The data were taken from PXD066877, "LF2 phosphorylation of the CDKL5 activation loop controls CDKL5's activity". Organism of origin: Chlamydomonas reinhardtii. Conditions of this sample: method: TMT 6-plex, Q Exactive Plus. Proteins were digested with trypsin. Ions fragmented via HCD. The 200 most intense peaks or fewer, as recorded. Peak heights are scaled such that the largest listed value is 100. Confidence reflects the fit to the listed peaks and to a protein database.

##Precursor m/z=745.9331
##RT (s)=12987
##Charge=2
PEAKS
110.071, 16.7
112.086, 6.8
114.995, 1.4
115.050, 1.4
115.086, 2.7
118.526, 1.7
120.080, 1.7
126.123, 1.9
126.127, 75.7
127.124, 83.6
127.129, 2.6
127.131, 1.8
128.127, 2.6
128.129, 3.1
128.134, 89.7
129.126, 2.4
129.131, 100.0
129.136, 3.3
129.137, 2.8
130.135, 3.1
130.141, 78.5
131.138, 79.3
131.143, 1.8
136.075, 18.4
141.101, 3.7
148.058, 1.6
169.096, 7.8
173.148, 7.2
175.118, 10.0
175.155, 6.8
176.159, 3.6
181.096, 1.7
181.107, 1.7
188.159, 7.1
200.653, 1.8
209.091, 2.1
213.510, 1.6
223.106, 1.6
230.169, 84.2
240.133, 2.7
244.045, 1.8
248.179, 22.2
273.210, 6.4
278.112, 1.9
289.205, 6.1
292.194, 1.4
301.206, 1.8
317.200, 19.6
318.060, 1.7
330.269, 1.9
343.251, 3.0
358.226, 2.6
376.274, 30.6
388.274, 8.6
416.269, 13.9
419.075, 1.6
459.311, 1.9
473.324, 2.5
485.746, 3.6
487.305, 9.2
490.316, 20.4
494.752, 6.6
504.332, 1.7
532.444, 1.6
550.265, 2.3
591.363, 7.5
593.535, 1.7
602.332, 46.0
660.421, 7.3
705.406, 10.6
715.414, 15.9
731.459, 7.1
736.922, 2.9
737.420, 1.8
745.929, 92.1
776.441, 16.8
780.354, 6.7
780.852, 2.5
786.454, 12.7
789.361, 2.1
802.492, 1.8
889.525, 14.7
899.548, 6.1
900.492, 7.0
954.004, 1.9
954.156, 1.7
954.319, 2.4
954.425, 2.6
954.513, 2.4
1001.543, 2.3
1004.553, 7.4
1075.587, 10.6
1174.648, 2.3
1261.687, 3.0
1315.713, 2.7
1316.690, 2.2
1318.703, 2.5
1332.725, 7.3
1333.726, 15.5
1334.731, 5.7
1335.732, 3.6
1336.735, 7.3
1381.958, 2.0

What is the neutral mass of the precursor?
Multiplying (m/z − 1.00728) by 2 gives a neutral mass of 1489.852 Da.

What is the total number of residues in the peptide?
A total of 10 residues.

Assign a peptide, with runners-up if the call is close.
(+229.16)-SVADLANTNK(+229.16)
Chance of being right: 99%
Close rivals: none found

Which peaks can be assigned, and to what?
y1+ 376.274 | y2+ 490.316 | y3+ 591.363 | y4+ 705.406 | y5+ 776.441 | y6+ 889.525 | y7+ 1004.553 | y8+ 1075.587 | y9+ 1174.648 | b1+ 317.200 | b2+ 416.269 | b3+ 487.305 | b4+ 602.332 | b5+ 715.414 | b6+ 786.454 | b7+ 900.492 | b8+ 1001.543 | a1+ 289.205 | a2+ 388.274 | a3+ 459.311 | precursor-H2O++ 736.922 | precursor++ 745.929 | whole tag 230.169 | tag reporter 126.123 | tag reporter 126.127 | tag reporter 127.124 | tag reporter 127.129 | tag reporter 127.131 | tag reporter 128.127 | tag reporter 128.129 | tag reporter 128.134 | tag reporter 129.126 | tag reporter 129.131 | tag reporter 129.136 | tag reporter 129.137 | tag reporter 130.135 | tag reporter 130.141 | tag reporter 131.138 | tag reporter 131.143 | precursor-H2O++ isotope 737.420

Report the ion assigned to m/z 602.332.
For m/z 602.332, the assignment is b4+: the first 4 residues (SVAD), charge 1+.

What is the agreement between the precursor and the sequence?
Expected m/z 745.9326; deviation +0.7 ppm.

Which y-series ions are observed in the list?
y1, y2, y3, y4, y5, y6, y7, y8 and y9.